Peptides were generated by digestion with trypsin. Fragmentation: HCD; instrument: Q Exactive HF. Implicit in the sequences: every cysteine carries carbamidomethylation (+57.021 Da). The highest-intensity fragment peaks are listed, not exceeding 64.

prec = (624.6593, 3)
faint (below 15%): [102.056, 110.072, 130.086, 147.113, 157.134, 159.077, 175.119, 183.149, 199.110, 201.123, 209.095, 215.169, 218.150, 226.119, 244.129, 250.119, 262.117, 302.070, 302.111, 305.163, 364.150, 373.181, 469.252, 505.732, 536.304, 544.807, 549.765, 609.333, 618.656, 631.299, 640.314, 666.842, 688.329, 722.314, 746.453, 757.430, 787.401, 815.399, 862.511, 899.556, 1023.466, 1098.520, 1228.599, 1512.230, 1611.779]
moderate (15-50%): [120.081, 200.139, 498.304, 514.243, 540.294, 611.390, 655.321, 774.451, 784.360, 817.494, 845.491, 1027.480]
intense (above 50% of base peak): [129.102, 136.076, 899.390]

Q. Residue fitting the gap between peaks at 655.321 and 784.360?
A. Taking the difference yields 129.039, in agreement with glutamate (E), residue mass 129.043.

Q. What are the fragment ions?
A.
- 102.06: immonium E
- 120.08: immonium F
- 136.08: immonium Y
- 175.12: y1+
- 200.14: internal-AK
- 244.13: internal-KD
- 305.16: y2-NH3+
- 469.25: y3+
- 498.30: b4+
- 505.73: y8-NH3++
- 514.24: y8++
- 536.30: b9-NH3++
- 540.29: y4+
- 544.81: b9++
- 549.77: y9++
- 609.33: b10++
- 611.39: b5+
- 618.66: parent-H2O+++
- 631.30: y10++
- 655.32: y5+
- 666.84: b11++
- 746.45: a6+
- 757.43: b6-NH3+
- 774.45: b6+
- 784.36: y6+
- 817.49: a7+
- 845.49: b7+
- 899.39: y7+
- 1027.48: y8+
- 1098.52: y9+

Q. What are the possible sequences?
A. RLVELYAKDEDAFFR - very high

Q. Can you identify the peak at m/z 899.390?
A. The identity of the m/z 899.390 peak is y7+: the last 7 residues (DEDAFFR), charge 1+.

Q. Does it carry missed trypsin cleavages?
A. Cleavage did not occur after R1 and K8; the total is 2.

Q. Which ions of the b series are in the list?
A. b4, b5, b6, b7, b9, b10 and b11.

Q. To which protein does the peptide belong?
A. L-ascorbate peroxidase 3 (APX3, Q42564), residues 216 to 230 (other genes whose proteins hold it: 1).